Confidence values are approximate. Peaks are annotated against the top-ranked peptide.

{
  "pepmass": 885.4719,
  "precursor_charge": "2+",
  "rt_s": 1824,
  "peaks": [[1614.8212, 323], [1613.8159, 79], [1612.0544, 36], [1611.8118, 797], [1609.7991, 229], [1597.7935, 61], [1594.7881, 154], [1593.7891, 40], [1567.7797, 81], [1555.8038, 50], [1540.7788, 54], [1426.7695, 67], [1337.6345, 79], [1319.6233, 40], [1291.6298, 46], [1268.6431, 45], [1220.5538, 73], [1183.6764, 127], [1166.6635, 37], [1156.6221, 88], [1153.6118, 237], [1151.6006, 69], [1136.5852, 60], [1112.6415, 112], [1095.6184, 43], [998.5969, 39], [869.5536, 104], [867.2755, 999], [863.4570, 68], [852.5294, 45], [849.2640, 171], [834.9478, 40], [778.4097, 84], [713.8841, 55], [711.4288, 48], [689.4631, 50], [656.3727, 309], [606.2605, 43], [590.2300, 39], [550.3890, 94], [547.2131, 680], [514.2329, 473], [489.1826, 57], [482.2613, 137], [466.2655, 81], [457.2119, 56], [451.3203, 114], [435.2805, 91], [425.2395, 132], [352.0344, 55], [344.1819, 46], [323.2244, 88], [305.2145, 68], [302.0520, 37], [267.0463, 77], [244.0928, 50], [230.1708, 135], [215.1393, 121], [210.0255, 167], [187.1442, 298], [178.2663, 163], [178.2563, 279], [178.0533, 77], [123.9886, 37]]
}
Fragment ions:
| m/z | ion |
|---|---|
| 451.32 | y1+ |
| 550.39 | y2+ |
| 869.55 | y4+ |
| 998.60 | y5+ |
| 1112.64 | y6+ |
| 1183.68 | y7+ |
| 656.37 | y8++ |
| 1426.77 | y9+ |
| 713.88 | y9++ |
| 1555.80 | y10+ |
| 778.41 | y10++ |
| 834.95 | y11++ |
| 215.14 | b2+ |
| 344.18 | b3+ |
| 1220.55 | b10+ |
| 1319.62 | b11+ |
| 689.46 | y3-NH3+ |
| 852.53 | y4-NH3+ |
| 1095.62 | y6-NH3+ |
| 187.14 | a2+ |
| 1291.63 | a11+ |
| 305.21 | tag ion |
Assignment: TLEDQANEYRVK(+304.21), very high
Mods: a TMTpro tag on K12; Calculated mass: 1768.9280 Da; Precursor error: +0.7 ppm; Bonds covered: 10 of 11; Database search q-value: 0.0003; Protein: Myosin-6 (Myh6, Q02566); Position in protein: 1253-1264; Neutral mass: 1768.929 Da; Stretches of unproven order: Y9-R10

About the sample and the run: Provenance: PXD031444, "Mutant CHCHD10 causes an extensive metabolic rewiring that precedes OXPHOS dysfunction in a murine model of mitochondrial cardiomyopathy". Sampled organism(s): Mus musculus. The sample: material: heart. Digest: trypsin. Instrument used: Orbitrap Fusion Lumos. Fragmentation used: HCD.